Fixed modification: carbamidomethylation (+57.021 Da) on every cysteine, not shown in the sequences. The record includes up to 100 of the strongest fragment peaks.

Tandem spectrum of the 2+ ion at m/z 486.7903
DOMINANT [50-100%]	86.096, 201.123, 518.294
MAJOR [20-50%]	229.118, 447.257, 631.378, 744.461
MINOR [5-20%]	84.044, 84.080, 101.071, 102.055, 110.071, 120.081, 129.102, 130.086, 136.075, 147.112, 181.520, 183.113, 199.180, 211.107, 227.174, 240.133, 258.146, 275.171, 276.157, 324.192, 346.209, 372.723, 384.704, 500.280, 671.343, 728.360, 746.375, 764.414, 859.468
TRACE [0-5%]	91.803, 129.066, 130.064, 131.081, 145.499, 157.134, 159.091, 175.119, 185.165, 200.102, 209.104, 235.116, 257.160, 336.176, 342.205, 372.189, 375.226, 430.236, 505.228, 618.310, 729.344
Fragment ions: 84.044 immonium E-H2O; 84.080 immonium K-NH3; 86.096 immonium L/I; 101.071 immonium Q; 102.055 a1; 129.102 y1-H2O; 130.086 y1-NH3; 147.112 y1; 199.180 internal LL-CO; 200.102 internal AQ; 201.123 a2; 211.107 b2-H2O; 227.174 internal LL; 229.118 b2; 257.160 y2-H2O; 258.146 y2-NH3; 275.171 y2; 324.192 b3-H2O; 342.205 b3; 346.209 y3; 372.189 internal ATAQ; 447.257 y4; 500.280 y5-H2O; 518.294 y5; 631.378 y6; 744.461 y7
Peptide candidates:
* EVLLATAQK - 99%
Mods: none; Error: +0.9 ppm; Share of listed intensity explained: 73%; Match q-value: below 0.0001; Protein: Nucleoporin FG repeat region protein (TGME49_306560, A0A125YIF1); Position in protein: 396-404; Organism: Toxoplasma gondii; Observed mass: 971.566 Da

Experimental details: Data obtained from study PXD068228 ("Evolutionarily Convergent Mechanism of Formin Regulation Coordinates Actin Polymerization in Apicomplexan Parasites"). Sample from Toxoplasma gondii ME49. Experimental condition: strain: ME49; extract: in-gel tryptic digest. Proteins were cut into peptides with trypsin. Recorded on Orbitrap Eclipse.